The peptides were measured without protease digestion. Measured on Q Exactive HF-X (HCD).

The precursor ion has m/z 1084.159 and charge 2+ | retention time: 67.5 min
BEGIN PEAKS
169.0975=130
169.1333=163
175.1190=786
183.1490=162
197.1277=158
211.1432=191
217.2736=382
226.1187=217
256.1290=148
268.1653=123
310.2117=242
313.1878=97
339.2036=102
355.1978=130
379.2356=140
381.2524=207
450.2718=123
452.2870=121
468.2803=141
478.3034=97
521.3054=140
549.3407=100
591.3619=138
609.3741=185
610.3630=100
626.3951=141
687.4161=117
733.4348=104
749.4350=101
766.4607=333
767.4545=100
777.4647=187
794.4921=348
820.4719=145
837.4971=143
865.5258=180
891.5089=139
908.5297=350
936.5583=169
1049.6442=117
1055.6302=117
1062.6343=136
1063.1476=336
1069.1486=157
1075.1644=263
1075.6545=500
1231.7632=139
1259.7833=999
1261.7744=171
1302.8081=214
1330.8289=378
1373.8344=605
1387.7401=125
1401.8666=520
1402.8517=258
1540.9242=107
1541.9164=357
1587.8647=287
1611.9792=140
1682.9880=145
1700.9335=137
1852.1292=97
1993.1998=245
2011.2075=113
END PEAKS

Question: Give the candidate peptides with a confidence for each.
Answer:
#1 SAPVLAARAAPLLAAPAPIVAAR [99%]

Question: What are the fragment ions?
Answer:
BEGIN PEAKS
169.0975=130 internal AP
169.1333=163 internal PV-CO
175.1190=786 y1
183.1490=162 internal PL-CO
197.1277=158 internal PV
211.1432=191 internal PL
217.2736=382 n/a
226.1187=217 n/a
256.1290=148 b3
268.1653=123 internal APV
310.2117=242 internal PVL
313.1878=97 n/a
339.2036=102 n/a
355.1978=130 b4
379.2356=140 internal PAPI
381.2524=207 internal APVL
450.2718=123 b5-H2O
452.2870=121 internal PVLAA
468.2803=141 b5
478.3034=97 internal PAPIV
521.3054=140 b6-H2O
549.3407=100 internal PAPIVA
591.3619=138 n/a
609.3741=185 y6-NH3
610.3630=100 b7
626.3951=141 y6
687.4161=117 b15^2+
733.4348=104 n/a
749.4350=101 b8-NH3
766.4607=333 b8
767.4545=100 n/a
777.4647=187 y8-NH3
794.4921=348 y8
820.4719=145 b9-NH3
837.4971=143 b9
865.5258=180 y9
891.5089=139 b10-NH3
908.5297=350 b10
936.5583=169 y10
1049.6442=117 y11
1055.6302=117 n/a
1062.6343=136 n/a
1063.1476=336 n/a
1069.1486=157 n/a
1075.1644=263 parent-H2O^2+
1075.6545=500 parent-NH3^2+
1231.7632=139 b13
1259.7833=999 y13
1261.7744=171 n/a
1302.8081=214 b14
1330.8289=378 y14
1373.8344=605 b15
1387.7401=125 n/a
1401.8666=520 y15
1402.8517=258 n/a
1540.9242=107 y16-NH3
1541.9164=357 b17
1587.8647=287 n/a
1611.9792=140 y17-NH3
1682.9880=145 y18-NH3
1700.9335=137 n/a
1852.1292=97 n/a
1993.1998=245 b22
2011.2075=113 n/a
END PEAKS